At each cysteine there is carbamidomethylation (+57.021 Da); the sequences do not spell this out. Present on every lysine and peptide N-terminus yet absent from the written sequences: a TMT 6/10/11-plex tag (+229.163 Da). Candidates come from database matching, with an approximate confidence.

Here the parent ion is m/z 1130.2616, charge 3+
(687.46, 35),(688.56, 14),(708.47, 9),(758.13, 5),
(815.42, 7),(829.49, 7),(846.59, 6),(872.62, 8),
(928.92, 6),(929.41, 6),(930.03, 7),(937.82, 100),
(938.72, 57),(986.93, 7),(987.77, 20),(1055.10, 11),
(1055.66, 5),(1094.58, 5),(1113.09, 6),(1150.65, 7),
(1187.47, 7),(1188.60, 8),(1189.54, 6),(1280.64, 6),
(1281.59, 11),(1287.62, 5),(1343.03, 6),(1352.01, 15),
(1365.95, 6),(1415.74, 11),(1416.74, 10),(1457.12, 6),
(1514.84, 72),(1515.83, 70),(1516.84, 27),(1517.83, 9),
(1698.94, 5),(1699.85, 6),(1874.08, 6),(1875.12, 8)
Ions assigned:
mz,ion
687.46,y4
815.42,y5
872.62,y6
1150.65,y8
1281.59,y9
1875.12,y15
937.82,y15 2+
987.77,y16 2+
1280.64,y22 2+
1365.95,y24 2+
829.49,b6
1415.74,b12
708.47,b12 2+
1698.94,b15
1287.62,b23 2+
1352.01,b24 2+
928.92,y15-H2O 2+
1514.84,b13 or y27 2+
688.56,y4 iso1
1416.74,b12 iso1
1699.85,b15 iso1
ID: MGQLGLGNQTDAVPSPAQIMYN[+0.9840]GQPITK
Confidence in the match: 0.90
Runners-up: none close
Monoisotopic mass: 3387.7572 Da
Precursor mass error: +1.7 ppm
Organism: Mus musculus

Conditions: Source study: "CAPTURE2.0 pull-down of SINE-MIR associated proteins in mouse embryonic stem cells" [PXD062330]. The sample is from Mus musculus. CAPTURE2.0 biotin pull-down eluates digested on S-Trap micro columns, TMTsixplex labelled and pooled; nanoLC on ACQUITY BEH C18 column coupled to Orbitrap Eclipse Tribrid, LC-MS/MS. Experimental condition: strain: embryonic stem cells; material: cells; extract: CAPTURE2.0 biotin pull-down (biotinylated dCas9 with MIR-targeting sgRNAs). The digestion used trypsin. These are CID spectra acquired on Orbitrap Eclipse. Fragments were measured at unit resolution, so match them within 0.5 m/z.